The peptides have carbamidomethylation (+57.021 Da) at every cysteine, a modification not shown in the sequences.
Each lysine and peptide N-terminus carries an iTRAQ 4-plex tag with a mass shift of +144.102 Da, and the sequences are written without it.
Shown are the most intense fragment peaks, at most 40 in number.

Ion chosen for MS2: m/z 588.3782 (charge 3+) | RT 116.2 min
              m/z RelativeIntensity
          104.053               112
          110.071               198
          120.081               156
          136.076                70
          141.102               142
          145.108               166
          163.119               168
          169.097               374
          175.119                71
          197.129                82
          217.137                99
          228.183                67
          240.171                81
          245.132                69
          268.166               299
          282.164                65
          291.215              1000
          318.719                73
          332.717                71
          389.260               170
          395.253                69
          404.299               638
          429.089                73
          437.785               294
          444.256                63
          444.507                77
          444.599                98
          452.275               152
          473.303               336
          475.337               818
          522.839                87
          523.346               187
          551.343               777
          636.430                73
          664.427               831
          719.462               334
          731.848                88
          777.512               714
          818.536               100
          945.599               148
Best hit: HLGVILPAVMLALK (99%)
Chemical formula: C78[13C]6H147N19[15N]2O17S
Matched intensity: 87%
Source protein: Stalled ribosome sensor GCN1 (GCN1, Q92616)
Protein positions: 2108-2121
Species: Homo sapiens
Neutral mass: 1762.113 Da
Residues whose order the peaks leave open: H1-L2, M10-L11
Marked peaks: imm. M (104.053) | imm. H (110.071) | int. PA-CO (141.102) | whole tag (145.108) | int. PA (169.097) | int. ML-CO (217.137) | int. ML (245.132) | int. PAV (268.166) | y1+ (291.215) | b5++ (332.717) | b6++ (389.260) | b2+ (395.253) | y2+ (404.299) | b7++ (437.785) | b3+ (452.275) | b8++ (473.303) | y3+ (475.337) | b9++ (522.839) | a4+ (523.346) | b4+ (551.343) | a5+ (636.430) | b5+ (664.427) | y5+ (719.462) | b6+ (777.512) | y6+ (818.536) | b8+ (945.599)

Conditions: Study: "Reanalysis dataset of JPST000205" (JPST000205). The origin of the sample is Homo sapiens. Enzyme: trypsin. The instrument was LTQ Orbitrap Velos.